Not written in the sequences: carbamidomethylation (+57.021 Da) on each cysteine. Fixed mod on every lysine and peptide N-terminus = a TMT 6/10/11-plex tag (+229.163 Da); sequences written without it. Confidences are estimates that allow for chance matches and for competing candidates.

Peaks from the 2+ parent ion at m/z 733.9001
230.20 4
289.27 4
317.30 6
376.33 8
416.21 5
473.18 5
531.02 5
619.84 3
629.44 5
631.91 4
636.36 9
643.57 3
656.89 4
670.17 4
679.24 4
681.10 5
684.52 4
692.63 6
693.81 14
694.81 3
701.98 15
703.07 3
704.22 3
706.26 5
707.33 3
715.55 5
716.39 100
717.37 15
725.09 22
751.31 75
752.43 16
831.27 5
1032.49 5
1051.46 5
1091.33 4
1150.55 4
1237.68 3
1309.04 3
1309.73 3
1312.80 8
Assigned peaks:
m/z 376.33: y1 +K
m/z 716.39: y4 +PNE
m/z 1051.46: y7 +GYD
m/z 1150.55: y8 +V
m/z 317.30: b1 +S
m/z 416.21: b2 +V
m/z 473.18: b3 +G
m/z 636.36: b4 +Y
m/z 751.31: b5 +D
m/z 1091.33: b8 +PNE
m/z 289.27: a1
m/z 725.09: prec-H2O 2+
m/z 717.37: y4 M+1
m/z 752.43: b5 M+1
Candidate peptides:
  SVGYDPNEK | 99%
Modified residues: only the fixed ones; Formula: C59[13C]8H105N13[15N]2O21; Theoretical neutral mass: 1465.7819 Da; Precursor error: +2.6 ppm; Measured neutral mass: 1465.786 Da; Cleavage: one end was not made by the enzyme; Residues the ladder does not order: P6-E8

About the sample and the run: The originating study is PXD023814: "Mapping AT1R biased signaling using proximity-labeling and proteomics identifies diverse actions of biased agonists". The material is from Homo sapiens. Experimental condition: material: cells (streptavidin-enriched proximity-labeled proteins); genotype: doxycycline-inducible AT1R-APEX overexpression; extract: biotin-streptavidin enrichment; method: TMT multiplexed labeling, Orbitrap. Peptides were generated by digestion with trypsin. MS2 fragmentation method: CID. Fragments were measured at unit resolution, so match them within 0.5 m/z.